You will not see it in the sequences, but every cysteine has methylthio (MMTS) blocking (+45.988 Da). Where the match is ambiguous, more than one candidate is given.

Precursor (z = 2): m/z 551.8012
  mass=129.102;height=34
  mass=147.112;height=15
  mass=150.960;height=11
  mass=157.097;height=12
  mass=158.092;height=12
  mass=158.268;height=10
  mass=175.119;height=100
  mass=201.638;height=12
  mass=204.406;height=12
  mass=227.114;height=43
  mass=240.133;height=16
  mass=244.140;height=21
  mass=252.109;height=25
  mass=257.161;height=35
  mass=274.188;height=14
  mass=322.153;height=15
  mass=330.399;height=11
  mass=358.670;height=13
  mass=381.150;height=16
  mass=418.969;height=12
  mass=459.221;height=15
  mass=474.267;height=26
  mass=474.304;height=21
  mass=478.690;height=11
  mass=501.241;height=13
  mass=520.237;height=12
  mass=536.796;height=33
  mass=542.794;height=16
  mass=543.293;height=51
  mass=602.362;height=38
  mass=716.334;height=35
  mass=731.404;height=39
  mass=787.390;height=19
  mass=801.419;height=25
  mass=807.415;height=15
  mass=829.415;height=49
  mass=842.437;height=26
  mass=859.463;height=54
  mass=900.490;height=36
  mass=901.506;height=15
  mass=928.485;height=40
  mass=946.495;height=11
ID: SRQEQSLVR - very strong, 99%
Modified residues: none; Calculated monoisotopic mass: 1101.5891 Da; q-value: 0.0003; Order not fixed by the main ion series: S1-R2
Peak identities:
158.09 → y(1)-NH3
175.12 → y(1)
227.11 → b(2)-NH3
244.14 → b(2)
257.16 → y(2)-NH3
274.19 → y(2)
358.67 → b(6) 2+
474.30 → y(4)
501.24 → b(4)
542.79 → parent-H2O 2+
543.29 → parent-NH3 2+
602.36 → y(5)
716.33 → b(6)
731.40 → y(6)
801.42 → a(7)
829.42 → b(7)
842.44 → y(7)-NH3
859.46 → y(7)
900.49 → a(8)
928.49 → b(8)

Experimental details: Sample source (organism): Marchantia polymorpha. The digesting enzyme was trypsin. Measured on Orbitrap Exploris 480 (HCD).